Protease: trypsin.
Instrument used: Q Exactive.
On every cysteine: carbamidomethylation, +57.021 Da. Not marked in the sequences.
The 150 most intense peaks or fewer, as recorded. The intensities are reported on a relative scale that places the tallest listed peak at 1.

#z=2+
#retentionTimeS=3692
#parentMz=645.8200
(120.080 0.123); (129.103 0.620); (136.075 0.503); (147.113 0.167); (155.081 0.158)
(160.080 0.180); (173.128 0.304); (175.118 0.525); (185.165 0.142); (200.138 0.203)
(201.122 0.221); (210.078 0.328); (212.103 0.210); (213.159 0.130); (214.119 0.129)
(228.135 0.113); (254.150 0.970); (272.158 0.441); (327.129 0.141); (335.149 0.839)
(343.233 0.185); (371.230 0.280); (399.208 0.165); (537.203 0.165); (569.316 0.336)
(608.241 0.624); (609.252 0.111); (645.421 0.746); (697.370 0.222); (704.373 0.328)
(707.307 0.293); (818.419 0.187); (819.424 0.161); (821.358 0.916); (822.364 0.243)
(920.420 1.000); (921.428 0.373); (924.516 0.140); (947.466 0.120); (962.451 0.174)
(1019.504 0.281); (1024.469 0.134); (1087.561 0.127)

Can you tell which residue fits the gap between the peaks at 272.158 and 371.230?
The residue mass of valine (V) is 99.068, which matches the gap of 99.072.

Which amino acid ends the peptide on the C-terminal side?
Arginine, symbol R.

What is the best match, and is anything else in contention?
ASLVVNVASDCR
Confidence: 90%

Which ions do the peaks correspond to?
mz,ion
173.13,int SL-CO
175.12,y1+
185.17,int LV-CO
201.12,int SL
213.16,int LV
214.12,int VN
254.15,b3-H2O+
272.16,b3+
335.15,y2+
343.23,a4+
371.23,b4+
537.20,y4+
608.24,y5+
707.31,y6+
821.36,y7+
822.36,y7+ isotope
920.42,y8+
921.43,y8+ isotope
1019.50,y9+

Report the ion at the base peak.
The peak at m/z 920.420 comes from y8+, that is, the last 8 residues (VNVASDCR), charge 1+.

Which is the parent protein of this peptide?
Glutathione peroxidase (Gpx8, D3ZPW7), residues 69 to 80.